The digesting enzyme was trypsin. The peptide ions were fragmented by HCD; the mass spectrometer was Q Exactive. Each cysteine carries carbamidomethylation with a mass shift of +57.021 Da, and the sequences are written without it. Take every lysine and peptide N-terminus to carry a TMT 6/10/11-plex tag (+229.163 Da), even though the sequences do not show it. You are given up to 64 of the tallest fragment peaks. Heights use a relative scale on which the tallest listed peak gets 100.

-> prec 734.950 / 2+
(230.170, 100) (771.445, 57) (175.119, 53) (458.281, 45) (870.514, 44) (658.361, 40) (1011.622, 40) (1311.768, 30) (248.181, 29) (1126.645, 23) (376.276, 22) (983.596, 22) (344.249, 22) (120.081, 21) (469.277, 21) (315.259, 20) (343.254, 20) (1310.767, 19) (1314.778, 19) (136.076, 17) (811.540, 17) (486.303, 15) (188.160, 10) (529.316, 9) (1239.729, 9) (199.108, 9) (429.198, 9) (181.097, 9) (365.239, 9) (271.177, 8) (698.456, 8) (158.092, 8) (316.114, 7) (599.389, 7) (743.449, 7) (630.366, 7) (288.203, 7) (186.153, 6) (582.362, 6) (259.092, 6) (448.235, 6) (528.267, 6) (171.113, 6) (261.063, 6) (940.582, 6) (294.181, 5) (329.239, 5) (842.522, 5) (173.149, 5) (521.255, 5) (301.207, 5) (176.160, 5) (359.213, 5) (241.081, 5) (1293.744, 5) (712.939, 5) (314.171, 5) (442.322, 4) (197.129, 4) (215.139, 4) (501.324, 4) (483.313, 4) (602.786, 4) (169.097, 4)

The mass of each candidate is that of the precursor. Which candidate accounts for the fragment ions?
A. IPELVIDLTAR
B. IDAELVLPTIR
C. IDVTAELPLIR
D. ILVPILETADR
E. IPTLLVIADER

Select B (IDAELVLPTIR). Matches (b and y ions) = 3 for A, 16 for B, 6 for C, 3 for D and 3 for E.

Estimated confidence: 0.99
Peaks accounted for:
| m/z | ion |
|---|---|
| 158.092 | y1-NH3 |
| 171.113 | internal-PT-CO |
| 175.119 | y1 |
| 181.097 | internal-PT-H2O |
| 197.129 | internal-TI-H2O |
| 199.108 | internal-PT |
| 215.139 | internal-TI |
| 230.170 | tag ion |
| 271.177 | y2-NH3 |
| 288.203 | y2 |
| 314.171 | internal-AEL |
| 315.259 | a1 |
| 316.114 | internal-DAE |
| 343.254 | b1 |
| 429.198 | internal-DAEL |
| 458.281 | b2 |
| 469.277 | y4-NH3 |
| 486.303 | y4 |
| 501.324 | a3 |
| 529.316 | b3 |
| 582.362 | y5-NH3 |
| 599.389 | y5 |
| 630.366 | a4 |
| 658.361 | b4 |
| 698.456 | y6 |
| 743.449 | a5 |
| 771.445 | b5 |
| 811.540 | y7 |
| 842.522 | a6 |
| 870.514 | b6 |
| 940.582 | y8 |
| 983.596 | b7 |
| 1011.622 | y9 |
| 1126.645 | y10 |